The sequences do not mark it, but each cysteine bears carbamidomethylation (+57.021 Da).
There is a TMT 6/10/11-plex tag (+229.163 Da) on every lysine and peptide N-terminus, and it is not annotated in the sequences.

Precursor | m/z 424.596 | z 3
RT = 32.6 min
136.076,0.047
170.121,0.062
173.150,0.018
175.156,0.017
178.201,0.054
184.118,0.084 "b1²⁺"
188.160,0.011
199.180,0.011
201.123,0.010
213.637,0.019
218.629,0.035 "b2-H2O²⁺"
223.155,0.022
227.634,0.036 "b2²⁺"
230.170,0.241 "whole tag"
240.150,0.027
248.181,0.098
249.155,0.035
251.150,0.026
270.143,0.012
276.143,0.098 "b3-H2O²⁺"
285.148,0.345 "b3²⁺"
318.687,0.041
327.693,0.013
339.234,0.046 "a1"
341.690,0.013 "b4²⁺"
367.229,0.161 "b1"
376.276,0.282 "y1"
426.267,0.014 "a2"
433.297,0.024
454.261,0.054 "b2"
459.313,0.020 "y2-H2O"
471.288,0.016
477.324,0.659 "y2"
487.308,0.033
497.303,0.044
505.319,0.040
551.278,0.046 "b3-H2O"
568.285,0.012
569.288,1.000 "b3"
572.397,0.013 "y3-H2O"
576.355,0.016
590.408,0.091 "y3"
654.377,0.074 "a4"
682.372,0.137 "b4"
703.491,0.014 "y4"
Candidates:
#1 HSDLITK, very strong, 99%
Modifications: only the fixed ones
Formula: C51[13C]8H100N12[15N]2O16
Calculated monoisotopic mass: 1270.7651 Da
Explained intensity: 83%
Backbone bonds with an ion: 6 of 6
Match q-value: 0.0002
From protein: Acetyl-CoA carboxylase 2 (Acacb, E9Q4Z2)
Protein positions: 1538-1544
Species: Mus musculus
Order not fixed by the main ion series: none

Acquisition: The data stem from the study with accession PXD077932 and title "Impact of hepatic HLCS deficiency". The sample analysed here came from Mus musculus. Conditions of this sample: run type: fraction series; material: liver; genotype: Hlcs floxed; time: 24 h fasted; tmt mix: eGFP-injected control and iCre-injected Hlcs liver knockout; fraction: 4. The peptides come from proteins digested with trypsin. Fragmentation by HCD; spectra measured on Orbitrap Fusion Lumos.